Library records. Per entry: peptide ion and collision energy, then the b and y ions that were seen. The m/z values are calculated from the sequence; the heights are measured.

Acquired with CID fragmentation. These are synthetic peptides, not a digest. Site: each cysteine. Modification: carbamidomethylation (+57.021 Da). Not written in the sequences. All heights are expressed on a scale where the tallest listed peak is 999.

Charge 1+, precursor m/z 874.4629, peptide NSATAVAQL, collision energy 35
#1 [260.160,10] (y2)
#2 [273.119,10] (b3)
#3 [331.198,40] (y3)
#4 [374.167,40] (b4)
#5 [430.266,150] (y4)
#6 [445.204,100] (b5)
#7 [501.303,140] (y5)
#8 [544.273,999] (b6)
#9 [602.351,110] (y6)
#10 [615.310,490] (b7)
#11 [673.388,70] (y7)
#12 [743.368,959] (b8)
#13 [760.420,50] (y8)

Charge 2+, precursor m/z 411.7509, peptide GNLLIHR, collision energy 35
#1 [172.072,360] (b2)
#2 [175.119,190] (y1)
#3 [269.677,30] (y4(2+))
#4 [285.156,529] (b3)
#5 [312.178,500] (y2)
#6 [326.219,420] (y5(2+))
#7 [383.240,110] (y6(2+))
#8 [398.240,230] (b4)
#9 [425.262,999] (y3)
#10 [511.324,90] (b5)
#11 [538.346,919] (y4)
#12 [648.383,210] (b6)
#13 [651.430,200] (y5)

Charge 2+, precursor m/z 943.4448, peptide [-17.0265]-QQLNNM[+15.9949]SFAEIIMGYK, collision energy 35
#1 [310.176,50] (y2)
#2 [353.182,90] (b3)
#3 [367.198,380] (y3)
#4 [462.747,60] (y8(2+))
#5 [467.225,60] (b4)
#6 [498.238,619] (y4)
#7 [536.281,60] (y9(2+))
#8 [579.797,60] (y10(2+))
#9 [581.268,340] (b5)
#10 [611.322,899] (y5)
#11 [653.315,80] (y11(2+))
#12 [710.336,210] (y12(2+))
#13 [724.406,659] (y6)
#14 [728.303,979] (b6)
#15 [767.357,569] (y13(2+))
#16 [815.335,400] (b7)
#17 [823.899,789] (y14(2+))
#18 [853.449,629] (y7)
#19 [887.929,300] (y15(2+))
#20 [924.486,999] (y8)
#21 [962.404,100] (b8)
#22 [1033.441,290] (b9)
#23 [1071.554,240] (y9)
#24 [1158.586,649] (y10)
#25 [1162.483,509] (b10)
#26 [1275.567,410] (b11)
#27 [1305.622,300] (y11)
#28 [1388.651,569] (b12)
#29 [1419.665,320] (y12)
#30 [1519.692,250] (b13)
#31 [1533.708,20] (y13)
#32 [1576.713,40] (b14)
#33 [1739.777,190] (b15)